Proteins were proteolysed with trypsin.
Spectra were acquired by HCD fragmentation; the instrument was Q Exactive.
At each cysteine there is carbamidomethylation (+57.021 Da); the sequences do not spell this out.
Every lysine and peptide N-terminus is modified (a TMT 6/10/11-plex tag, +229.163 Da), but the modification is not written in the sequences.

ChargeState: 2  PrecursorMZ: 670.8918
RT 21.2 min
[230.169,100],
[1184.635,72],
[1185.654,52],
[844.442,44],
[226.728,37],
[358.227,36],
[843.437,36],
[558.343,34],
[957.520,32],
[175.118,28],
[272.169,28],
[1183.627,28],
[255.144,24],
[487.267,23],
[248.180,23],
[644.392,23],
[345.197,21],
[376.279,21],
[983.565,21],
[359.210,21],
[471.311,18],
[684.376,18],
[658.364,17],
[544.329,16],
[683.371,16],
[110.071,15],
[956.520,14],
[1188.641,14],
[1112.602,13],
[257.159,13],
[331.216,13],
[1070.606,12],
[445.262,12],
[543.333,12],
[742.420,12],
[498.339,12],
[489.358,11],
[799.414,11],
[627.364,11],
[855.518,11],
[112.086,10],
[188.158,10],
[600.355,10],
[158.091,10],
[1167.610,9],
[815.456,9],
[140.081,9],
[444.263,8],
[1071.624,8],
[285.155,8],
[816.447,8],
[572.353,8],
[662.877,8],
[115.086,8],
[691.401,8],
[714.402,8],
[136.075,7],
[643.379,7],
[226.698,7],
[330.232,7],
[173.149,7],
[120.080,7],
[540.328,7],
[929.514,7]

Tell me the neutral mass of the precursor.
Take the m/z, subtract 1.00728, multiply what remains by 2, and you get 1339.769 Da.

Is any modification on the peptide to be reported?
No, none.

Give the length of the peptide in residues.
10 residues.

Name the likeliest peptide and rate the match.
EQLGGEIIPR
Reliability: 0.90

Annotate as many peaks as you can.
| m/z | ion |
|---|---|
| 175.118 | y1 |
| 272.169 | y2 |
| 498.339 | y4 |
| 359.210 | b1 |
| 487.267 | b2 |
| 600.355 | b3 |
| 714.402 | b5 |
| 843.437 | b6 |
| 956.520 | b7 |
| 158.091 | y1-NH3 |
| 255.144 | y2-NH3 |
| 331.216 | a1 |
| 572.353 | a3 |
| 112.086 | imm. R-NH3 |
| 230.169 | tag ion |

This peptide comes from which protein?
DNA damage-binding protein 1a (DDB1A, Q9M0V3), residues 574 to 583 (not unique: other genes encoding it, 1).

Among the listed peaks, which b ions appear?
b1, b2, b3, b5, b6 and b7.

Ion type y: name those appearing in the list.
y1, y2 and y4.